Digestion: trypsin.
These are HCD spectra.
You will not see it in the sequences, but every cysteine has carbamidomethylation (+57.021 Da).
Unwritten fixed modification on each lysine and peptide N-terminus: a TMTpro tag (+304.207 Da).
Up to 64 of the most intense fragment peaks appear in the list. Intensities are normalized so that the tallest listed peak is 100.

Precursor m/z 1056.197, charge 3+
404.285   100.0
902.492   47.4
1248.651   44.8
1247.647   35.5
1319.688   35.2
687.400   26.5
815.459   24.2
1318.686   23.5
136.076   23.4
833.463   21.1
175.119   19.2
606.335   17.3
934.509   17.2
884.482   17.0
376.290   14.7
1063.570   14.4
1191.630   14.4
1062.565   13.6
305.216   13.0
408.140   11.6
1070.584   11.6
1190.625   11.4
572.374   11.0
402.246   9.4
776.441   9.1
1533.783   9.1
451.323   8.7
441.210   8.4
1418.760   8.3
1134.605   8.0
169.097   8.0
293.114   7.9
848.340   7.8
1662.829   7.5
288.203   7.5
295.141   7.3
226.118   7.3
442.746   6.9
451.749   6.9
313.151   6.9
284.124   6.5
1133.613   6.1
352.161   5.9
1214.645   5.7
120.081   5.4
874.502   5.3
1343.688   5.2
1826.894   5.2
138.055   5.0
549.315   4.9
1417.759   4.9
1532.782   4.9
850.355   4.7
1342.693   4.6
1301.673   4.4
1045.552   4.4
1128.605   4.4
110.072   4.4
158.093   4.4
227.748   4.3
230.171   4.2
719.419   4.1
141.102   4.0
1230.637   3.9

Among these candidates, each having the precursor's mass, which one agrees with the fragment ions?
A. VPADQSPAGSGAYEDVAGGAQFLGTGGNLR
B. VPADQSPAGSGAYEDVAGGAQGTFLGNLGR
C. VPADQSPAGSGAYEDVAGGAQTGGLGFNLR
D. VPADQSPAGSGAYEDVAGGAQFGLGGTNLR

C, namely VPADQSPAGSGAYEDVAGGAQTGGLGFNLR. The b and y ion matches total 19 for A, 18 for B, 24 for C and 19 for D.

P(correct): 99%
Peak assignments: {"b(1)": 404.29, "b(6)": 902.49, "y(13) M+1": 1248.65, "y(13)": 1247.65, "y(14) M+1": 1319.69, "b(4)": 687.40, "b(5)": 815.46, "y(14)": 1318.69, "immonium Y": 136.08, "y(8)": 833.46, "y(1)": 175.12, "y(5)": 606.34, "y(9)": 934.51, "b(6)-H2O": 884.48, "a(1)": 376.29, "y(10) M+1": 1063.57, "y(12) M+1": 1191.63, "y(10)": 1062.57, "tag ion": 305.22, "internal YED": 408.14, "b(8)": 1070.58, "y(12)": 1190.63, "b(3)": 572.37, "y(3)": 402.25, "y(7)": 776.44, "internal PAGSGA": 441.21, "y(15) M+1": 1418.76, "internal PA": 169.10, "internal YE": 293.11, "y(2)": 288.20, "internal QSP-H2O": 295.14, "internal PAG": 226.12, "internal QSP": 313.15, "internal PAD": 284.12, "y(11)": 1133.61, "b(10)": 1214.65, "immonium F": 120.08, "b(12) M+1": 1343.69, "y(4)": 549.32, "y(15)": 1417.76, "y(16)": 1532.78, "b(12)": 1342.69, "y(10)-NH3": 1045.55, "y(1)-NH3": 158.09, "y(6)": 719.42, "internal PA-CO": 141.10}